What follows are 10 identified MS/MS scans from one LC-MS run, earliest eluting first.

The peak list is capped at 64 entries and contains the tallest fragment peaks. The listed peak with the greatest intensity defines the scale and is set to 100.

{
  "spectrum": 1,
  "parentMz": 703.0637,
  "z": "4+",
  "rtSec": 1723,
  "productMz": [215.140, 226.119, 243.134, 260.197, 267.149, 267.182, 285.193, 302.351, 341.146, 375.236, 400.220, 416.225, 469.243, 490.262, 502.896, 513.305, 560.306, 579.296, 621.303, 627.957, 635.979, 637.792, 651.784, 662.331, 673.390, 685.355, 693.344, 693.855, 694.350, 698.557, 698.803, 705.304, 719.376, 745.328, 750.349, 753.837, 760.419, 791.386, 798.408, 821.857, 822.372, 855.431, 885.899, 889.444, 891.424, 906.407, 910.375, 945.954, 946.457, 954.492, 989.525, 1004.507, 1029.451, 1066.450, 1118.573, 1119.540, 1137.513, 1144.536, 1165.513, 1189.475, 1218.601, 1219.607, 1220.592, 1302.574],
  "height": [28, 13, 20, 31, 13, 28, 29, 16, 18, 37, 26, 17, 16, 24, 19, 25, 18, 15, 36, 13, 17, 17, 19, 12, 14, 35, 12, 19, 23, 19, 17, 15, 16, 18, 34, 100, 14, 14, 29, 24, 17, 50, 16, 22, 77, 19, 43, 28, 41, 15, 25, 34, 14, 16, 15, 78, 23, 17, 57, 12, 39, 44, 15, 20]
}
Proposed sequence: FFQRPDDC[+57.0215]VHPGADKQC[+57.0215]EMDLSR selected as M+1
Reliability: confident
Share of listed intensity explained: 40%
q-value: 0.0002
Peak identities: [(375.236, "y3"), (490.262, "y4"), (621.303, "y5"), (750.349, "y6"), (910.375, "y7"), (705.304, "y12^2"), (753.837, "y13^2"), (502.896, "y13^3"), (822.372, "y14^2"), (579.296, "b4"), (791.386, "b6"), (906.407, "b7"), (1066.450, "b8"), (1165.513, "b9"), (1302.574, "b10"), (651.784, "b10^2"), (821.857, "b14^2"), (885.899, "b15^2"), (745.328, "y13-17^2"), (267.149, "a2"), (1137.513, "a9"), (698.557, "precursor-17^4"), (226.119, "int(PGA)"), (341.146, "int(PGAD)"), (469.243, "int(PGADK)"), (698.803, "precursor-17^4 M+1")]

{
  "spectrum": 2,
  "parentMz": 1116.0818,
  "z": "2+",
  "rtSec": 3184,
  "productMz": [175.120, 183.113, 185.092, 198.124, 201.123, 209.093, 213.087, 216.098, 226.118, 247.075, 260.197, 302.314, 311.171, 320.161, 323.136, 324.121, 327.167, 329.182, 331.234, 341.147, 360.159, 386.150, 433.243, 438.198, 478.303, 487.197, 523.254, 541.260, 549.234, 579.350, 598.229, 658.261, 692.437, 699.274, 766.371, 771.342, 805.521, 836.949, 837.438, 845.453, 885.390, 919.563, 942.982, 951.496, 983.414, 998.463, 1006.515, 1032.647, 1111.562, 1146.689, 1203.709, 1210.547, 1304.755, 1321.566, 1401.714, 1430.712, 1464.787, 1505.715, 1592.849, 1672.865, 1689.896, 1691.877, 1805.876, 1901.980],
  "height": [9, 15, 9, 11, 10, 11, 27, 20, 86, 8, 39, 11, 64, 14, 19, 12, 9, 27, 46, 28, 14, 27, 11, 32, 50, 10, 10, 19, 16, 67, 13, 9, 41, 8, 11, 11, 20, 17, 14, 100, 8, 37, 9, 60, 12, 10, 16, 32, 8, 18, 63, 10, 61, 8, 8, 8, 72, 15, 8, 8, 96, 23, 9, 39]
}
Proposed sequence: LSQPDPQC[+57.0215]TGNLNLLTFAIK selected as M+1
Reliability: confident
Share of listed intensity explained: 84%
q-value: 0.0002
Species: Giardia duodenalis
Peak identities: [(260.197, "y2"), (331.234, "y3"), (478.303, "y4"), (579.350, "y5"), (692.437, "y6"), (805.521, "y7"), (919.563, "y8"), (1032.647, "y9"), (1146.689, "y10"), (1203.709, "y11"), (1304.755, "y12"), (1464.787, "y13"), (1592.849, "y14"), (1689.896, "y15"), (845.453, "y15^2"), (1901.980, "y17"), (951.496, "y17^2"), (201.123, "b2"), (329.182, "b3"), (541.260, "b5"), (766.371, "b7"), (1672.865, "y15-17"), (836.949, "y15-17^2"), (942.982, "y17-17^2"), (1006.515, "y18-18^2"), (183.113, "b2-18"), (311.171, "b3-18"), (523.254, "b5-18"), (185.092, "int(PD-28)"), (198.124, "int(QP-28)"), (213.087, "int(PD)"), (216.098, "int(SQ)"), (226.118, "int(QP)"), (320.161, "int(TFA)"), (341.147, "int(QPD)"), (386.150, "int(PQC[+57.0215])"), (433.243, "int(LTFA)"), (438.198, "int(QPDP)"), (487.197, "int(PQC[+57.0215]T)"), (598.229, "int(PDPQC[+57.0215])"), (658.261, "int(PQC[+57.0215]TGN)"), (699.274, "int(PDPQC[+57.0215]T)")]

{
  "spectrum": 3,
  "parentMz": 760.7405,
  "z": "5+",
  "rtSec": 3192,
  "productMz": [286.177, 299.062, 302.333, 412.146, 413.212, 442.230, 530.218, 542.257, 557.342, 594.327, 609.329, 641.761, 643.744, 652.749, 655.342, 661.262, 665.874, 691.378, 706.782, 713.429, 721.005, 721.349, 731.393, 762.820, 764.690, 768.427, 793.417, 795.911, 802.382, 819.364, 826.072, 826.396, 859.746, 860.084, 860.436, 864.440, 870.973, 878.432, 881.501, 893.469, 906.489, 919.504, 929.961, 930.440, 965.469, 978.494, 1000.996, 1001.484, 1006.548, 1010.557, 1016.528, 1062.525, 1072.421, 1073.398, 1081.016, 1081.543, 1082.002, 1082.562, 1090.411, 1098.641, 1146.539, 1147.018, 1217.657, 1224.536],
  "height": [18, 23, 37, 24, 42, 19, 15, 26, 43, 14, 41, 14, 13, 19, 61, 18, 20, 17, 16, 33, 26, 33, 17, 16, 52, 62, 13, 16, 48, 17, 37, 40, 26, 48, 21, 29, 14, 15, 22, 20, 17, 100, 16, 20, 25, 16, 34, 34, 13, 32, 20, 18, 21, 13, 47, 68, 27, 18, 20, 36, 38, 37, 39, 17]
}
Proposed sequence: EENGMKDNDGMTALMC[+57.0215]AAMHGHTDVAELLLEHEK selected as M+2
Reliability: probable
Share of listed intensity explained: 42%
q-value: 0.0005
Peak identities: [(413.212, "y3"), (542.257, "y4"), (655.342, "y5"), (768.427, "y6"), (881.501, "y7"), (1010.557, "y8"), (795.911, "y14^2"), (864.440, "y15^2"), (929.961, "y16^2"), (965.469, "y17^2"), (1000.996, "y18^2"), (1081.016, "y19^2"), (721.005, "y19^3"), (1146.539, "y20^2"), (764.690, "y20^3"), (802.382, "y21^3"), (826.072, "y22^3"), (859.746, "y23^3"), (1090.411, "b10"), (412.146, "b4-18"), (652.749, "b12-18^2"), (286.177, "int(TAL)"), (860.084, "y23^3 M+1")]

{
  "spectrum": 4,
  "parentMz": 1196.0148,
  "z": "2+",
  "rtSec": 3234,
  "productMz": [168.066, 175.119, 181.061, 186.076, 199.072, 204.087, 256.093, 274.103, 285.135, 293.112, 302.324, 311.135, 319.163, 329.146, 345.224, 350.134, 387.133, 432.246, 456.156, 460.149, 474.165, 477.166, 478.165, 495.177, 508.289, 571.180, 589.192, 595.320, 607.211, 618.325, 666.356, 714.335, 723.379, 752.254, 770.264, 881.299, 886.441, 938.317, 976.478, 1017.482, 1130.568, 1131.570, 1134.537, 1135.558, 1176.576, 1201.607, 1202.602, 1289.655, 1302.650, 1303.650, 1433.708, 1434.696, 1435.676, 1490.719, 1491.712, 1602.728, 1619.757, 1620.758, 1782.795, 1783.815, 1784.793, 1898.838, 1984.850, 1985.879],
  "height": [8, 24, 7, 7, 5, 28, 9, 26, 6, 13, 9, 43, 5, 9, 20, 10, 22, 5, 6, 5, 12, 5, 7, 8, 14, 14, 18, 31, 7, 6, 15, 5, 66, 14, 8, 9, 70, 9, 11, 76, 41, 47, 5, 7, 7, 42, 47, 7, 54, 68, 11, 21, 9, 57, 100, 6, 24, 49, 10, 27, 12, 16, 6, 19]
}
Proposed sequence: ESGMSDYEGMTALMYGASYGLR selected as M+2
Reliability: confident
Share of listed intensity explained: 74%
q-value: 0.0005
Peak identities: [(175.119, "y1"), (345.224, "y3"), (508.289, "y4"), (595.320, "y5"), (666.356, "y6"), (723.379, "y7"), (886.441, "y8"), (1017.482, "y9"), (1130.568, "y10"), (1201.607, "y11"), (1302.650, "y12"), (1490.719, "y14"), (1619.757, "y15"), (274.103, "b3"), (770.264, "b7"), (1602.728, "y15-17"), (199.072, "b2-18"), (256.093, "b3-18"), (387.133, "b4-18"), (474.165, "b5-18"), (589.192, "b6-18"), (752.254, "b7-18"), (881.299, "b8-18"), (938.317, "b9-18"), (293.112, "int(YE)"), (350.134, "int(YEG)"), (1131.570, "y10 M+1"), (1202.602, "y11 M+1"), (1303.650, "y12 M+1"), (1491.712, "y14 M+1"), (1620.758, "y15 M+1")]

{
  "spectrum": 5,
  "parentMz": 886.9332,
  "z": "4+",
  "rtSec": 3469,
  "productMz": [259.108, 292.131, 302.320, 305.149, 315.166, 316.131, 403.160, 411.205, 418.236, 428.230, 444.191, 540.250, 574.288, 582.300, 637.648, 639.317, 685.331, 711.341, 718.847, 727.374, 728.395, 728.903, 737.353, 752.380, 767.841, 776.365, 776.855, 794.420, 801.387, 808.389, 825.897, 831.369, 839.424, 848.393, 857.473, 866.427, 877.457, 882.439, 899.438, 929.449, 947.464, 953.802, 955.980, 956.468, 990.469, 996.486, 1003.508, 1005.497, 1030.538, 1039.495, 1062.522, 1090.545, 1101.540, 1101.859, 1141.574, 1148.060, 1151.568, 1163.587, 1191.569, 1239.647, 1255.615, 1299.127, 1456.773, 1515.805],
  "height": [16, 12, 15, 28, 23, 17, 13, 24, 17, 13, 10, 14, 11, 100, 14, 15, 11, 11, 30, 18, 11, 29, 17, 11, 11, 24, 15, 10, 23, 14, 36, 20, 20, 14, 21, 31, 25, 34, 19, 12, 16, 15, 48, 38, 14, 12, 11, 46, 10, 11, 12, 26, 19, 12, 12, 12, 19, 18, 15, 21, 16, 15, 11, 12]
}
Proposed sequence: QLWEQYVTNSDGIVFLVDSADPSRFEESRR selected as M+1
Reliability: confident
Share of listed intensity explained: 58%
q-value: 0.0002
Species: Giardia duodenalis
Peak identities: [(1163.587, "y9"), (582.300, "y9^2"), (718.847, "y12^2"), (776.365, "y13^2"), (825.897, "y14^2"), (882.439, "y15^2"), (955.980, "y16^2"), (637.648, "y16^3"), (1005.497, "y17^2"), (1090.545, "y19^2"), (727.374, "y19^3"), (1148.060, "y20^2"), (1191.569, "y21^2"), (1299.127, "y23^2"), (866.427, "y23^3"), (899.438, "y24^3"), (953.802, "y25^3"), (996.486, "y26^3"), (1039.495, "y27^3"), (1101.540, "y28^3"), (428.230, "b3"), (685.331, "b5"), (848.393, "b6"), (947.464, "b7"), (767.841, "y13-17^2"), (411.205, "b3-17"), (540.250, "b4-17"), (831.369, "b6-17"), (929.449, "b7-18"), (292.131, "int(QY)"), (315.166, "int(VTN)"), (316.131, "int(WE)")]

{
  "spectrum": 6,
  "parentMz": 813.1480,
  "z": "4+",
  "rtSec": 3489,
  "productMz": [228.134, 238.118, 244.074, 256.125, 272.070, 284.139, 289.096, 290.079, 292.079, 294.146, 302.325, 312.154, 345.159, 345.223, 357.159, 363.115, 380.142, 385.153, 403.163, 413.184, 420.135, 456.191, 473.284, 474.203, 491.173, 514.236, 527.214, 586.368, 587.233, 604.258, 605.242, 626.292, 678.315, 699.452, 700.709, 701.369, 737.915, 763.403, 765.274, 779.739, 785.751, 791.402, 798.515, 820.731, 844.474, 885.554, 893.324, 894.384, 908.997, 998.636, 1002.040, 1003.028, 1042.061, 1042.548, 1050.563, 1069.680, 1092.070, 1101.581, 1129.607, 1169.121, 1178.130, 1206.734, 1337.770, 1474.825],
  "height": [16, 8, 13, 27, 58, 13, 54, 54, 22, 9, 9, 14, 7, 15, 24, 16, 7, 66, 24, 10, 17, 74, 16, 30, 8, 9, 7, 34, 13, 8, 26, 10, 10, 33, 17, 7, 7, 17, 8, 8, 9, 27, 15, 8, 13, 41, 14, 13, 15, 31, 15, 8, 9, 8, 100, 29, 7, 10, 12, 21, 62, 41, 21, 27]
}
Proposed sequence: EC[+57.0215]IAMC[+57.0215]QPGTPWENVHMHALSVILQGLR selected as M+2
Reliability: confident
Share of listed intensity explained: 81%
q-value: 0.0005
Peak identities: [(345.223, "y3"), (473.284, "y4"), (586.368, "y5"), (699.452, "y6"), (798.515, "y7"), (885.554, "y8"), (998.636, "y9"), (1069.680, "y10"), (1206.734, "y11"), (1337.770, "y12"), (1474.825, "y13"), (737.915, "y13^2"), (844.474, "y15^2"), (908.997, "y16^2"), (1002.040, "y17^2"), (1050.563, "y18^2"), (700.709, "y18^3"), (1129.607, "y20^2"), (1178.130, "y21^2"), (785.751, "y21^3"), (290.079, "b2"), (403.163, "b3"), (474.203, "b4"), (605.242, "b5"), (765.274, "b6"), (893.324, "b7"), (1042.061, "y18-17^2"), (1092.070, "y19-18^2"), (1169.121, "y21-18^2"), (272.070, "b2-18"), (385.153, "b3-18"), (456.191, "b4-18"), (587.233, "b5-18"), (284.139, "int(PW)"), (289.096, "int(C[+57.0215]Q)"), (292.079, "int(MC[+57.0215])"), (345.159, "int(C[+57.0215]IA)"), (363.115, "int(AMC[+57.0215])"), (413.184, "int(PWE)"), (420.135, "int(MC[+57.0215]Q)"), (491.173, "int(AMC[+57.0215]Q)"), (626.292, "int(PWENV)")]

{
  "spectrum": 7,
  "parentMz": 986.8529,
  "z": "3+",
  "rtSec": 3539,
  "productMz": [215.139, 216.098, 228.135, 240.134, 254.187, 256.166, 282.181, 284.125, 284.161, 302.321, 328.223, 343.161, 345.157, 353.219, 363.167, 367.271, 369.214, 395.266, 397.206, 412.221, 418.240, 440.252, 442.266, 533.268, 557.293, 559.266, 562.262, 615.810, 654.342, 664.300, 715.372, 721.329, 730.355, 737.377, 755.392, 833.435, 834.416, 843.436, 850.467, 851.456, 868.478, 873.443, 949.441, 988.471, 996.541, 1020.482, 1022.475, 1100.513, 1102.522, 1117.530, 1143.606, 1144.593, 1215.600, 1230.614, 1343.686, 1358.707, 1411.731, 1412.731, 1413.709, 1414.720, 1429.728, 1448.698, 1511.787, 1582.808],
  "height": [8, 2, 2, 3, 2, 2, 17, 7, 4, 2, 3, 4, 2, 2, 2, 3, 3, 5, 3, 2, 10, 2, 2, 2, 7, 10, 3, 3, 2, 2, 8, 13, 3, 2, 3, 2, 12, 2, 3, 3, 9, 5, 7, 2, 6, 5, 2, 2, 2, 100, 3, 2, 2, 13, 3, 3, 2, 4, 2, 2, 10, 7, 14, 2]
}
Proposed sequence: TLLNDPTIQFSQAP[+15.9949]ALLPADIGMDAATR selected as M+2
Reliability: probable
Share of listed intensity explained: 76%
Species: Giardia duodenalis
Peak identities: [(418.240, "y4"), (533.268, "y5"), (664.300, "y6"), (721.329, "y7"), (834.416, "y8"), (949.441, "y9"), (1020.482, "y10"), (1117.530, "y11"), (559.266, "y11^2"), (615.810, "y12^2"), (1343.686, "y13"), (1414.720, "y14"), (215.139, "b2"), (328.223, "b3"), (442.266, "b4"), (557.293, "b5"), (654.342, "b6"), (755.392, "b7"), (868.478, "b8"), (996.541, "b9"), (1143.606, "b10"), (1358.707, "b12"), (1429.728, "b13"), (1100.513, "y11-17"), (737.377, "b7-18"), (850.467, "b8-18"), (851.456, "b8-17"), (1411.731, "b13-18"), (216.098, "int(SQ)"), (228.135, "int(LN)"), (282.181, "int(LPA)"), (284.125, "int(PAD)"), (343.161, "int(LND)"), (345.157, "int(QFS-18)"), (363.167, "int(QFS)"), (369.214, "int(AP[+15.9949]AL)"), (395.266, "int(ALLP)"), (397.206, "int(LPAD)"), (440.252, "int(PTIQ)"), (1412.731, "b13-18 M+1")]

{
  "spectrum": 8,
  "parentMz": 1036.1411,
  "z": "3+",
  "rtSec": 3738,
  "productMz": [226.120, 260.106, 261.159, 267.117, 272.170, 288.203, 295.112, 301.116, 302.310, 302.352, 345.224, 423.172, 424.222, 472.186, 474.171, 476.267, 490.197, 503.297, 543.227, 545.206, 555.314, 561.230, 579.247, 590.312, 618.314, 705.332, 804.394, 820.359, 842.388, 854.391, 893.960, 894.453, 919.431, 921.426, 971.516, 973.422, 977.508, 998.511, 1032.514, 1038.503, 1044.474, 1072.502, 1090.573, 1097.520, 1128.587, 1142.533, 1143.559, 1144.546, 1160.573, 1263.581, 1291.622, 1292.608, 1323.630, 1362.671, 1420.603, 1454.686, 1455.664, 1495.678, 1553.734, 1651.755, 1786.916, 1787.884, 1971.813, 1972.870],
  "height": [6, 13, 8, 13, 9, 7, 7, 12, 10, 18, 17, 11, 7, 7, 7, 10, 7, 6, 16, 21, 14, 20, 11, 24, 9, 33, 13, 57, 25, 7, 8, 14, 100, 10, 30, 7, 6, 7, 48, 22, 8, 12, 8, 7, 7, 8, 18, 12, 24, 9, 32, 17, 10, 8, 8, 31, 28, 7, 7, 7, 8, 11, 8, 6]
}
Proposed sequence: TSTSMAPGSSIIGDDMVYMQIVDDNMGIR selected as M+2
Reliability: confident
Share of listed intensity explained: 54%
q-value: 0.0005
Species: Giardia duodenalis
Peak identities: [(288.203, "y2"), (345.224, "y3"), (476.267, "y4"), (590.312, "y5"), (705.332, "y6"), (919.431, "y8"), (1032.514, "y9"), (1160.573, "y10"), (1291.622, "y11"), (1454.686, "y12"), (1553.734, "y13"), (1263.581, "y23^2"), (579.247, "b6"), (820.359, "b9"), (1420.603, "b15"), (1143.559, "y10-17"), (490.197, "b5-18"), (561.230, "b6-18"), (226.120, "int(APG)"), (260.106, "int(MQ)"), (267.117, "int(YM-28)"), (295.112, "int(YM)"), (423.172, "int(YMQ)"), (555.314, "int(PGSSII)")]

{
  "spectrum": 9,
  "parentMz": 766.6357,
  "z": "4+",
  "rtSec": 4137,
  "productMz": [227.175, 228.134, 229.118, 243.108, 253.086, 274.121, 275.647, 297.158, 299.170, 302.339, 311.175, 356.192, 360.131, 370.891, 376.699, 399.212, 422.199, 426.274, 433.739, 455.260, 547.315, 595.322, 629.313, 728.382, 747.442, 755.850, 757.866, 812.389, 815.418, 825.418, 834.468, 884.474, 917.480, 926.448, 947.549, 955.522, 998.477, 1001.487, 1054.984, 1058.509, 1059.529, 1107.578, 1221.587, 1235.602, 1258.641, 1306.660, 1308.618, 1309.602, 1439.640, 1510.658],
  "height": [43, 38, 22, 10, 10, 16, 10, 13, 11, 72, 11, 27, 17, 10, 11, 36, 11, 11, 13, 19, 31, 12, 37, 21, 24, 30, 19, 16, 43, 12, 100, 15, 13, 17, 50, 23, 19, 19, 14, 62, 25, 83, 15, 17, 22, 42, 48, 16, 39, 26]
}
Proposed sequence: INQVGTITGAIDAANLAMSYGWSVMVSHR selected as M+1
Reliability: probable
Also possible: INQVGTITGAIDAAN[+0.9840]LAMSYGWSVMVSHR (unlikely)
Share of listed intensity explained: 39%
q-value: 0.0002
Species: Giardia duodenalis
Peak identities (top candidate): [(399.212, "y3"), (629.313, "y5"), (728.382, "y6"), (815.418, "y7"), (1001.487, "y8"), (1058.509, "y9"), (1221.587, "y10"), (1308.618, "y11"), (1439.640, "y12"), (755.850, "y13^2"), (812.389, "y14^2"), (228.134, "b2"), (356.192, "b3"), (455.260, "b4"), (884.474, "b9"), (955.522, "b10"), (595.322, "b6-18"), (299.170, "int(ANL)")]

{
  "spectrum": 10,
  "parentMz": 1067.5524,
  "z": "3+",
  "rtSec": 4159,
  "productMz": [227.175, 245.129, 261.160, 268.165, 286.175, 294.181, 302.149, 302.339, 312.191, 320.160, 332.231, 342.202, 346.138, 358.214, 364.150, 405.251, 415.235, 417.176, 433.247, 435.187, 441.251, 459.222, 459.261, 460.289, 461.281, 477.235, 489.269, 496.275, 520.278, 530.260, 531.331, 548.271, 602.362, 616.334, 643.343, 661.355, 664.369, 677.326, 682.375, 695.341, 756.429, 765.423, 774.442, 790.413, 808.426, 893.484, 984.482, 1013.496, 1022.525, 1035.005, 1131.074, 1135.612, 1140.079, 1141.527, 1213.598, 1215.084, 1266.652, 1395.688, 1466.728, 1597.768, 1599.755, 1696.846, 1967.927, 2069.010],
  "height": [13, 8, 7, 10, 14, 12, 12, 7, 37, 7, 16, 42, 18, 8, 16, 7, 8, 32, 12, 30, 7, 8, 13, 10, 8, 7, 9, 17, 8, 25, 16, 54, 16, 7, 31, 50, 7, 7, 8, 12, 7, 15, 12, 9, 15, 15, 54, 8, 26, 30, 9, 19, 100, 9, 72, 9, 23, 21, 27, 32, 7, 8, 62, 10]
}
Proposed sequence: LIDFTAIFPITPSSVMAEMIEQYAAQGKK selected as M+1
Reliability: confident
Share of listed intensity explained: 74%
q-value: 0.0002
Peak identities: [(332.231, "y3"), (460.289, "y4"), (531.331, "y5"), (602.362, "y6"), (765.423, "y7"), (893.484, "y8"), (1022.525, "y9"), (1135.612, "y10"), (1266.652, "y11"), (1395.688, "y12"), (1466.728, "y13"), (1597.768, "y14"), (1696.846, "y15"), (984.482, "y18^2"), (2069.010, "y19"), (1035.005, "y19^2"), (1140.079, "y21^2"), (1213.598, "y22^2"), (227.175, "b2"), (342.202, "b3"), (489.269, "b4"), (661.355, "b6"), (774.442, "b7"), (1131.074, "y21-18^2"), (643.343, "b6-18"), (756.429, "b7-18"), (245.129, "int(FP)"), (261.160, "int(IF)"), (268.165, "int(TAI-18)"), (286.175, "int(TAI)"), (294.181, "int(PIT-18)"), (302.149, "int(FTA-18)"), (312.191, "int(PIT)"), (320.160, "int(FTA)"), (346.138, "int(DFT-18)"), (358.214, "int(IFP)"), (364.150, "int(DFT)"), (433.247, "int(FTAI)"), (435.187, "int(DFTA)"), (459.261, "int(FPIT)"), (477.235, "int(IDFT)"), (496.275, "int(PITPS)")]

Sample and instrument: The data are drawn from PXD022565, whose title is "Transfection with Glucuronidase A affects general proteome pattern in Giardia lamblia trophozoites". Sample origin: Giardia duodenalis assemblage B. Recorded for this sample: strain: WBC6; material: trophozoites; genotype: wild type (untransfected); medium: modified TYI-S-33. Enzymatic digestion was performed using trypsin. Fragmentation: HCD; instrument: Q Exactive HF.